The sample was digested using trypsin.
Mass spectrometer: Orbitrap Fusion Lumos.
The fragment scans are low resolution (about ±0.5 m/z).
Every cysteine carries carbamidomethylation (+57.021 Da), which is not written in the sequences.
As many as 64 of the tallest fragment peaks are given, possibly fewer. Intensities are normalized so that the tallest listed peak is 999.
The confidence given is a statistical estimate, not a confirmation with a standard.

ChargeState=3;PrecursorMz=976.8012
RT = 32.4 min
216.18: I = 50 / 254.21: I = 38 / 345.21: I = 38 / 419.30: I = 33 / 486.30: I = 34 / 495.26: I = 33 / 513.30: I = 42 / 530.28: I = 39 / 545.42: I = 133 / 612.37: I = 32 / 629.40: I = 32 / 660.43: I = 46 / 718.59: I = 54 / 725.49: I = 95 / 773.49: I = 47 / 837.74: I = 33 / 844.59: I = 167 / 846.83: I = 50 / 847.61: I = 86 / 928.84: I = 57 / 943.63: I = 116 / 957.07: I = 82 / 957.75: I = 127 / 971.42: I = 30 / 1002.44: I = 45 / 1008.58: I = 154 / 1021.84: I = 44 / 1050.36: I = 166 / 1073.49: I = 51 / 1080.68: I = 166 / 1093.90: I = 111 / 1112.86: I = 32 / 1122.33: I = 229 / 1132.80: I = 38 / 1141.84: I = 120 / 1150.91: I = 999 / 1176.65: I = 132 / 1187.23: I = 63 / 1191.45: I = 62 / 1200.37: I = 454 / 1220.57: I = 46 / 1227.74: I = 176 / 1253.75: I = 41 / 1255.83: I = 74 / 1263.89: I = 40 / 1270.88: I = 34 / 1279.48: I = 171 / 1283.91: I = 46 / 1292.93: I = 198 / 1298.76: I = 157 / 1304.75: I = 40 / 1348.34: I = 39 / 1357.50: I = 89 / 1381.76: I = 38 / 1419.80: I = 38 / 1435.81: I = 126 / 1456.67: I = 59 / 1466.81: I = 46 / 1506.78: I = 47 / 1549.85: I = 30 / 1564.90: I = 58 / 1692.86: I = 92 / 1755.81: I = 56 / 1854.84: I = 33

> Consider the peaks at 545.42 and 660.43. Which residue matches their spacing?
The gap equals 115.01 and corresponds to aspartate (D), which has a residue mass of 115.03.

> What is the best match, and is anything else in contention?
TNEGQVGGSGEGYGAEHAFHVALDKLER (prob. 99%)

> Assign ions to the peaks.
  545.42 y4
  660.43 y5
  773.49 y6
  844.59 y7
  943.63 y8
  1080.68 y9
  1227.74 y10
  1298.76 y11
  1435.81 y12
  718.59 y12^2+
  1564.90 y13
  1692.86 y15
  957.07 y17^2+
  1021.84 y18^2+
  1050.36 y19^2+
  1093.90 y20^2+
  1122.33 y21^2+
  1150.91 y22^2+
  1200.37 y23^2+
  1292.93 y25^2+
  1357.50 y26^2+
  216.18 b2
  345.21 b3
  530.28 b5
  629.40 b6
  1073.49 b12
  1141.84 y22-H2O^2+
  1348.34 y26-H2O^2+
  513.30 b5-NH3
  612.37 b6-NH3
  725.49 b8-H2O

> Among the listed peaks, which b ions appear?
b2, b3, b5, b6 and b12.